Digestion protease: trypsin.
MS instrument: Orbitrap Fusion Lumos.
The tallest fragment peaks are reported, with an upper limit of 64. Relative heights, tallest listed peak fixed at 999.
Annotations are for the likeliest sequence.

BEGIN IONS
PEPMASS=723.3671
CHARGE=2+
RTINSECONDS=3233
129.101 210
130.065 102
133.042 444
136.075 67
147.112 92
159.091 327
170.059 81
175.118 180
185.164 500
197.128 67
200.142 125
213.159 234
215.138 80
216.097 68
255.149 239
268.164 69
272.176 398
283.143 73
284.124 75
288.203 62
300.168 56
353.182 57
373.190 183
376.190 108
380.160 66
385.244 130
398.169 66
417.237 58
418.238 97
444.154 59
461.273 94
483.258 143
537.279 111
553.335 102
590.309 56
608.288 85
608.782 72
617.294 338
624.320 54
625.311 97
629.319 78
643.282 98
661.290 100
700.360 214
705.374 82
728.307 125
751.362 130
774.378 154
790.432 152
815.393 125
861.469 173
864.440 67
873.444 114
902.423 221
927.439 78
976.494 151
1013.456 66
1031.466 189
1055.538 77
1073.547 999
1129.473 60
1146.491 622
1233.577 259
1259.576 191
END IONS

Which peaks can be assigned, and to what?
y1+ 147.112 | y4+ 461.273 | y5+ 590.309 | y7+ 790.432 | y8+ 861.469 | y9+ 976.494 | y10+ 1073.547 | y10++ 537.279 | y11+ 1233.577 | y11++ 617.294 | b2+ 213.159 | b3+ 373.190 | y1-H2O+ 129.101 | y10-H2O+ 1055.538 | y11-H2O++ 608.288 | y11-NH3++ 608.782 | a2+ 185.164 | internal PDA 284.124 | internal C[+57.0215]PDA 444.154 | imm(C(cam)) 133.042

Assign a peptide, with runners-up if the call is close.
VIC[+57.0215]PDASLEDAKK [secure]

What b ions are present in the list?
b2 and b3.

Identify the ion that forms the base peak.
The signal at m/z 1073.547 is annotated y10+: the last 10 residues (PDASLEDAKK), charge 1+.